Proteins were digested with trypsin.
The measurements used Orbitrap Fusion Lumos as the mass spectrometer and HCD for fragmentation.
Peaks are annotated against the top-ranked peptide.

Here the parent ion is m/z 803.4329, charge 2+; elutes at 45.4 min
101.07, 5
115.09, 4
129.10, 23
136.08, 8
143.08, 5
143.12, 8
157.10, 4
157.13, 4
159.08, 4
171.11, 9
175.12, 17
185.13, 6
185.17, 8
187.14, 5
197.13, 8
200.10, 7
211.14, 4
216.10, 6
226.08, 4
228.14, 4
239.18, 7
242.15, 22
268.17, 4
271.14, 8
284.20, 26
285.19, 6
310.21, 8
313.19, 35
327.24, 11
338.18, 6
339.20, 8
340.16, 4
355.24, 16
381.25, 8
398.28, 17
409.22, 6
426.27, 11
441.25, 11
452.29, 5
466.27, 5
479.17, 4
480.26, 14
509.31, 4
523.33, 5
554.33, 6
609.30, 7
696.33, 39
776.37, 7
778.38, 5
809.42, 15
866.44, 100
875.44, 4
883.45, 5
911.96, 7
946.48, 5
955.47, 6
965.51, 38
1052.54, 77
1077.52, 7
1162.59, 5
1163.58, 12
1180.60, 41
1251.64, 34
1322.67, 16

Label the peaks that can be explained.
175.12 y1 +R, 338.18 y2 +Y, 409.22 y3 +A, 480.26 y4 +A, 609.30 y5 +E, 696.33 y6 +S, 809.42 y7 +I, 866.44 y8 +G, 965.51 y9 +V, 1052.54 y10 +S, 1180.60 y11 +Q, 1251.64 y12 +A, 1322.67 y13 +A, 171.11 b2 +LG, 284.20 b3 +I, 355.24 b4 +A, 426.27 b5 +A, 554.33 b6 +Q, 1162.59 y11-H2O, 1163.58 y11-NH3, 143.12 a2, 327.24 a4, 398.28 a5, 115.09 internal AA-CO, 129.10 internal VG-CO, 143.08 internal AA, 157.10 internal VG, 157.13 internal IA-CO, 185.13 internal IA, 200.10 internal AQ, 216.10 internal QS, 242.15 internal GIA, 271.14 internal AAQ, 313.19 internal GIAA, 101.07 imm. Q, 136.08 imm. Y

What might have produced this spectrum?
LGIAAQSVGISEAAYR, probability 99%

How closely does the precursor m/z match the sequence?
Calculation gives m/z 803.4334, hence an error of -0.6 ppm.

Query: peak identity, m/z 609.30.
The identity of the m/z 609.30 peak is y5: the last 5 residues (EAAYR), charge 1+.

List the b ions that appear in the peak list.
b2, b3, b4, b5 and b6.